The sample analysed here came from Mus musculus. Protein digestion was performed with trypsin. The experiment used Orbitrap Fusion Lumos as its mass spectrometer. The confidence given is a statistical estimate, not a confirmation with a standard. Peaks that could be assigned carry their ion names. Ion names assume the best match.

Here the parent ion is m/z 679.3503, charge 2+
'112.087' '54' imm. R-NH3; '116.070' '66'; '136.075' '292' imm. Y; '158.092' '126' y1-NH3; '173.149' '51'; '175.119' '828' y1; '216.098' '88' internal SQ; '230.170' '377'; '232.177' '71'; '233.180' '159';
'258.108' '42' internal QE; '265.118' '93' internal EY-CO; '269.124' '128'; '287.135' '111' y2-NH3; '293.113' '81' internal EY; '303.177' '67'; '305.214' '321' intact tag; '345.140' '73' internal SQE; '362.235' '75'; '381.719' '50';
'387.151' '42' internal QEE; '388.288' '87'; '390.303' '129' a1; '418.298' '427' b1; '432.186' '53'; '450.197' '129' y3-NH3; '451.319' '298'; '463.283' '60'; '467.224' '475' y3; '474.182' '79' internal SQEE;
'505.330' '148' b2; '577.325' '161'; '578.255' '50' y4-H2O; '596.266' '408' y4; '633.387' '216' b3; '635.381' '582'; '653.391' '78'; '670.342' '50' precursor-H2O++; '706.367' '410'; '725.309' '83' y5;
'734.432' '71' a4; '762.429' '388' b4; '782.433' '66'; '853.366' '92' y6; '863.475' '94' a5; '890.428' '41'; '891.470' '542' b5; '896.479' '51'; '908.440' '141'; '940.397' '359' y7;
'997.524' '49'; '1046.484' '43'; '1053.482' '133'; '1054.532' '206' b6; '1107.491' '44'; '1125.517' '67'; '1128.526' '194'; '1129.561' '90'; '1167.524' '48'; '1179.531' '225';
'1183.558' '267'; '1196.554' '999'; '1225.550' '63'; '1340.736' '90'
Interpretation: (+304.21)-LSQEEYER, 99%
Modifications: a TMTpro tag on the N-terminus; Calculated monoisotopic mass: 1356.6846 Da; Precursor error: +1.1 ppm; Explained intensity: 53%; From protein: Transport and Golgi organization protein 1 homolog (Mia3, Q8BI84); Species: Mus musculus; Order not shown by the fragments: none